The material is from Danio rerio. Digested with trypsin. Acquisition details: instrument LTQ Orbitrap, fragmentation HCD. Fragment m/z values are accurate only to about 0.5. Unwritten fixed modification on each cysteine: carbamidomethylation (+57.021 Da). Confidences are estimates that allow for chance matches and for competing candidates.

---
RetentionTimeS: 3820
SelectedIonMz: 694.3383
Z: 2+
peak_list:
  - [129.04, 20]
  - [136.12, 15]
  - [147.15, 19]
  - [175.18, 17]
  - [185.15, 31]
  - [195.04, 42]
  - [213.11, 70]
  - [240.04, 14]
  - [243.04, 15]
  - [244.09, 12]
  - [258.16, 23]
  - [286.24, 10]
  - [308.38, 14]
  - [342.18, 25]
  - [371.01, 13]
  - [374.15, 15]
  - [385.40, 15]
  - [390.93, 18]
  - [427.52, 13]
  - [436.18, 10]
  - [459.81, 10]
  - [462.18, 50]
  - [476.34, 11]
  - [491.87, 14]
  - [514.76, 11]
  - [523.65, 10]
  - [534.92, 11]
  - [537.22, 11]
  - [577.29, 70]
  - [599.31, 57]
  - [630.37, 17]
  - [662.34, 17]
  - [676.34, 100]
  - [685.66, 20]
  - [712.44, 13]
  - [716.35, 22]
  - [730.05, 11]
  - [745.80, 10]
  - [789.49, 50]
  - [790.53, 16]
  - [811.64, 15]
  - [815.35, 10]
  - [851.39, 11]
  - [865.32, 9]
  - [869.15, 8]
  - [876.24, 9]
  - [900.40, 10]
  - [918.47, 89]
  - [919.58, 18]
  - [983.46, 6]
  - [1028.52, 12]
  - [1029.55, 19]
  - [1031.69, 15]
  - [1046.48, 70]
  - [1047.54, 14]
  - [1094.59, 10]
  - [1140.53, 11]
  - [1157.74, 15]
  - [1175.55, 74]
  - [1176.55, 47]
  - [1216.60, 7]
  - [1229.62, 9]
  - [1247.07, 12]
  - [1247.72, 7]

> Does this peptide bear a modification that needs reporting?
Yes. Present: acetylation on the N-terminus.

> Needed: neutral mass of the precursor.
The m/z less the proton mass (1.00728), all multiplied by 2, is 1386.662 Da.

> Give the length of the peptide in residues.
The peptide is 12 residues long.

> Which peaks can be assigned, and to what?
y1 = 175.18 | a2 = 185.15 | b2-H2O = 195.04 | b2 = 213.11 | b3 = 342.18 | y3-NH3 = 374.15 | y8 2+ = 459.81 | y4 = 462.18 | y5 = 577.29 | b5 = 599.31 | y6 = 676.34 | b6 = 712.44 | y7 = 789.49 | y7 iso1 = 790.53 | y8-H2O = 900.40 | y8 = 918.47 | y8 iso1 = 919.58 | y9-H2O = 1028.52 | y9 = 1046.48 | y9 iso1 = 1047.54 | y10 = 1175.55 | y10 iso1 = 1176.55 | y11-NH3 = 1229.62

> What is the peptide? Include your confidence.
[Acetyl]-VAEQELVDASER (85%)

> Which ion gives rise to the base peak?
m/z 676.34, ion y6, the last 6 residues (VDASER), charge 1+.

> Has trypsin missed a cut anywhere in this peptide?
Count: 0.

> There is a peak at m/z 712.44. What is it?
m/z 712.44 is b6: the first 6 residues (VAEQEL), charge 1+.